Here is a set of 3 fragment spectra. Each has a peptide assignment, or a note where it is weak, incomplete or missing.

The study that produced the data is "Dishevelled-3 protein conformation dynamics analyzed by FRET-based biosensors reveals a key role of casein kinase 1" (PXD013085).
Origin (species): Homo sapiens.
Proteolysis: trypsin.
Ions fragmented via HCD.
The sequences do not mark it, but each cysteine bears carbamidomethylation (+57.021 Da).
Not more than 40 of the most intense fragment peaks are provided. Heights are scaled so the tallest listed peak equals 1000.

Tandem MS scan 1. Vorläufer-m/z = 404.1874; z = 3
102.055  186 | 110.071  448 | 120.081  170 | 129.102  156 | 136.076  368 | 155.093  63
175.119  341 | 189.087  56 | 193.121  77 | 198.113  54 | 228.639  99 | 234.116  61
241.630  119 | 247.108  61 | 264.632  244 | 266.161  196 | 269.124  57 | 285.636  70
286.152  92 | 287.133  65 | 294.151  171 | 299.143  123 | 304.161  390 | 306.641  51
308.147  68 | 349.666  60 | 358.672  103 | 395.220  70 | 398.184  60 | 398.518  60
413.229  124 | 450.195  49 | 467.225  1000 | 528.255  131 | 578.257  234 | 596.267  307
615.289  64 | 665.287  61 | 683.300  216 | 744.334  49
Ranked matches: {"HKFDSEYER": "99%"}
Mods: none
Precursor error: -0.9 ppm
Explained intensity: 82%
Bond coverage: 7 of 8
Neutral mass: 1209.540 Da
Stretches of unproven order: H1-K2
Peak annotations:
mz,ion
175.119,y1
304.161,y2
467.225,y3
234.116,y3 2+
596.267,y4
683.300,y5
266.161,b2
413.229,b3
528.255,b4
264.632,b4 2+
615.289,b5
308.147,b5 2+
744.334,b6
286.152,y2-H2O
287.133,y2-NH3
450.195,y3-NH3
578.257,y4-H2O
665.287,y5-H2O
395.220,b3-H2O
198.113,b3-H2O 2+
299.143,b5-H2O 2+
398.184,p-H2O 3+
102.055,imm. E
110.071,imm. H
120.081,imm. F
136.076,imm. Y
398.518,p-H2O 3+ iso1

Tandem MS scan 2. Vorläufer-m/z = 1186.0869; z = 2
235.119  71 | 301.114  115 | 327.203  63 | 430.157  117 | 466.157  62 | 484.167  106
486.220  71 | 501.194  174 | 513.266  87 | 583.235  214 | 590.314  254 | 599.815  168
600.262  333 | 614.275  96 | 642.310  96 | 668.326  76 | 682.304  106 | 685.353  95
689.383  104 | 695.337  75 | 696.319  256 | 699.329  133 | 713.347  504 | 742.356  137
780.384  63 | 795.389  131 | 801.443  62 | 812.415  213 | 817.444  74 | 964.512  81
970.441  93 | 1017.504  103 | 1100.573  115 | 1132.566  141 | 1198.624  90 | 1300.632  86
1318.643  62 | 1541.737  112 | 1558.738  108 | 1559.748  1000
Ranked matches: {"IVNGEEAVPGSWPW[Dioxidation]QVSLQDK": "70%", "IVNGEEAVPGSW[Dioxidation]PWQVSLQDK": "15%"}
Neutral mass: 2370.159 Da
Peak annotations (top candidate):
mz,ion
590.314,y5
689.383,y6
817.444,y7
1132.566,y9
1318.643,y10
1559.748,y13
780.384,y13 2+
327.203,b3
513.266,b5
642.310,b6
713.347,b7
812.415,b8
1017.504,y8-H2O
1300.632,y10-H2O
1541.737,y13-H2O
695.337,b7-H2O
696.319,b7-NH3
795.389,b8-NH3
685.353,a7
301.114,int(NGE)
430.157,int(NGEE)

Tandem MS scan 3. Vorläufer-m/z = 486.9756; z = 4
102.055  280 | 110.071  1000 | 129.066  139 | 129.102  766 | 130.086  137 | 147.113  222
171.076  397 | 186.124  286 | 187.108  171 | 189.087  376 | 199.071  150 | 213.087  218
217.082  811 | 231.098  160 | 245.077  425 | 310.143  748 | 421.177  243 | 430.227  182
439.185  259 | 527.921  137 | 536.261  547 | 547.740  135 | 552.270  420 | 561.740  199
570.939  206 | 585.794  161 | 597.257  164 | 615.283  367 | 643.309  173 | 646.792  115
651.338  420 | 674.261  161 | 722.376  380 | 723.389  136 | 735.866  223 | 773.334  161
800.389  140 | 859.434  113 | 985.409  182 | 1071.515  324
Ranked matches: {"TDEEGKDVPDHAVLEM[Dioxidation]K": "90%"}
Mods: dioxidation on M16
Precursor error: -2.5 ppm
Explained intensity: 78%
Bond coverage: 14 of 16
Neutral mass: 1943.873 Da
Stretches of unproven order: G5-K6, P9-D10
Peak annotations:
mz,ion
147.113,y1
310.143,y2
439.185,y3
552.270,y4
651.338,y5
722.376,y6
859.434,y7
1071.515,y9
536.261,y9 2+
585.794,y10 2+
643.309,y11 2+
735.866,y13 2+
800.389,y14 2+
615.283,y16 3+
217.082,b2
129.102,y1-H2O
130.086,y1-NH3
421.177,y3-H2O
199.071,b2-H2O
189.087,a2
186.124,int(GK)
213.087,int(PD)
245.077,int(DE)
102.055,imm. E
110.071,imm. H